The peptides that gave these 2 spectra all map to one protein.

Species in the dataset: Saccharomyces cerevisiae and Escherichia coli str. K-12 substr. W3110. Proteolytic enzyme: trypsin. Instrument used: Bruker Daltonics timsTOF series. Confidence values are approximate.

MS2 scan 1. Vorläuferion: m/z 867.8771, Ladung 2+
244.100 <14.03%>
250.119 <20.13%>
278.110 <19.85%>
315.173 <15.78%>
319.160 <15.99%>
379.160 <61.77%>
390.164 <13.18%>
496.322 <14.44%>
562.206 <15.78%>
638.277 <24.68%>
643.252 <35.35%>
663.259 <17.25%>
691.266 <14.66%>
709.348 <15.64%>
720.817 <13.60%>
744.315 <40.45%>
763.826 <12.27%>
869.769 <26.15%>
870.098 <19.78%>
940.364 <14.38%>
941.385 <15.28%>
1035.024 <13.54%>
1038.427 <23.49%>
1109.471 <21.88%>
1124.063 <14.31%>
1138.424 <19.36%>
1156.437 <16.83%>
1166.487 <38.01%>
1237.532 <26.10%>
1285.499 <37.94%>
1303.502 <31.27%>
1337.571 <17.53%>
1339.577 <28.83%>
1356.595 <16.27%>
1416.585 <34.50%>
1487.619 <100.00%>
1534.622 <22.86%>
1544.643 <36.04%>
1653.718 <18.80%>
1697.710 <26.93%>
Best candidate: NYTPYEGDESFLAGAT
Assignment confidence: confident
Fragment matches:
1487.619: b13
379.160: b3
1285.499: b11-H2O
1544.643: b14
1416.585: b12
1303.502: b11
250.119: a2
278.110: b2
1138.424: b10-H2O
1156.437: b10
1356.595: y13
319.160: y4
940.364: b8
390.164: internal PYE

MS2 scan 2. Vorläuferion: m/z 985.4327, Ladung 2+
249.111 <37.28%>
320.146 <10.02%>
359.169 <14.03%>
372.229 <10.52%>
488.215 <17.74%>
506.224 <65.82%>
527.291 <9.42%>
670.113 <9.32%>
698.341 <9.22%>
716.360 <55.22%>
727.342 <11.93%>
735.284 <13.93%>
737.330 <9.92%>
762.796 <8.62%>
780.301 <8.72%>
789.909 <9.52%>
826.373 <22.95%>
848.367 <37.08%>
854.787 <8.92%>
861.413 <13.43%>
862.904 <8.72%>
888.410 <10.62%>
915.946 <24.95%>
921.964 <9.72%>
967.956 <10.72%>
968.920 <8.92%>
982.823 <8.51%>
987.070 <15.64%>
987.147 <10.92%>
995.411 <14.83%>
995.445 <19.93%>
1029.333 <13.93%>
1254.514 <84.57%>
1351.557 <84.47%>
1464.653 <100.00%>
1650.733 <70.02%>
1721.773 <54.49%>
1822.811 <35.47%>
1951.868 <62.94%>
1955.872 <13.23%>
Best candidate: TPEYDELFSGDPIWATE
Assignment confidence: confident
Fragment matches:
1464.653: b13
1254.514: b11
1351.557: b12
1650.733: b14
506.224: y4
716.360: y6
1721.773: b15
249.111: y2
848.367: b7
1822.811: b16
995.445: b8
488.215: y4-H2O
359.169: internal WAT
735.284: b6
888.410: y8
320.146: y3

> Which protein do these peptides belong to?
Formate acetyltransferase 1 (pflB, P09373, Escherichia coli).

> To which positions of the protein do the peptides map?
NYTPYEGDESFLAGAT (33-48), TPEYDELFSGDPIWATE (321-337).

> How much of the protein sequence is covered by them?
They cover 4% of the protein, 33 of its 760 residues.